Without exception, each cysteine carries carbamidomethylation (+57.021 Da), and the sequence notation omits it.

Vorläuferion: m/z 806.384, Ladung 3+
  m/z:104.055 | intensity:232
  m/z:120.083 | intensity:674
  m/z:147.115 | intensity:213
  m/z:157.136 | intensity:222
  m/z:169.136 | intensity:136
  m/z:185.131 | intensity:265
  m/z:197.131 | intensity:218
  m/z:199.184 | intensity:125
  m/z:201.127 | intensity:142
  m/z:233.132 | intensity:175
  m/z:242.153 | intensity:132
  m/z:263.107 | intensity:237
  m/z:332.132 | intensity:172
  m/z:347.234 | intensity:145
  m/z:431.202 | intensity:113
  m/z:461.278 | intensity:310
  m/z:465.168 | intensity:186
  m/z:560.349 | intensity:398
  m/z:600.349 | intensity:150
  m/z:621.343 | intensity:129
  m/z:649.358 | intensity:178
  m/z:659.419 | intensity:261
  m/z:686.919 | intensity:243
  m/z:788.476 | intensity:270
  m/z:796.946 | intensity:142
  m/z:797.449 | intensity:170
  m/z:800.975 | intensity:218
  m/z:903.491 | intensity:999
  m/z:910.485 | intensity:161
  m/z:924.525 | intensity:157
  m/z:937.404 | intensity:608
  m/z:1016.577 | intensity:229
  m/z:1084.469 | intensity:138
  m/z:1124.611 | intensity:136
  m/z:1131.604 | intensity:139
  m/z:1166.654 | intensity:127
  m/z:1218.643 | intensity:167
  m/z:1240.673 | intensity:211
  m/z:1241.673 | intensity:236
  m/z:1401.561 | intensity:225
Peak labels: 104.06 = M immonium, 120.08 = F immonium, 147.12 = y1, 201.13 = int. SL, 263.11 = int. FD, 347.23 = y3, 461.28 = y4, 465.17 = int. FDSD, 560.35 = y5, 659.42 = y6, 903.49 = y8, 937.40 = b8, 1016.58 = y9, 1084.47 = b9, 1131.60 = y10, 1218.64 = y11, 1401.56 = b12
Peptide matches:
1) M[+15.9949]YSHGTLMFDSDIDEVVNSLK (confidence 0.65)
2) MYSHGTLM[+15.9949]FDSDIDEVVNSLK (confidence 0.35)
Localization is not certain.
Protein: lipoate--protein ligase (lplJ, A0A1D2LUD1); Location: 144-164; Taxon: Brochothrix thermosphacta
Probable co-eluting peptide: EMAIELFKPFVMR/2 at m/z 805.94, with 332.13 = b3, 649.36 = y5, 924.53 = y7, 1166.65 = y9

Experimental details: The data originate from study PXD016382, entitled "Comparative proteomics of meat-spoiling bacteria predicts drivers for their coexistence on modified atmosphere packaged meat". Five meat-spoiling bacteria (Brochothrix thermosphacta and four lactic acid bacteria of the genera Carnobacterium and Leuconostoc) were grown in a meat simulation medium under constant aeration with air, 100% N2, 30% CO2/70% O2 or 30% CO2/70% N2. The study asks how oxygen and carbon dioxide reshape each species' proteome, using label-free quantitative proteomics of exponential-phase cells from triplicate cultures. The sample: material: bacterial cells; medium: meat simulation medium; time: exponential growth phase. The digestion used trypsin. MS2 spectra: HCD, acquired on Q Exactive HF-X.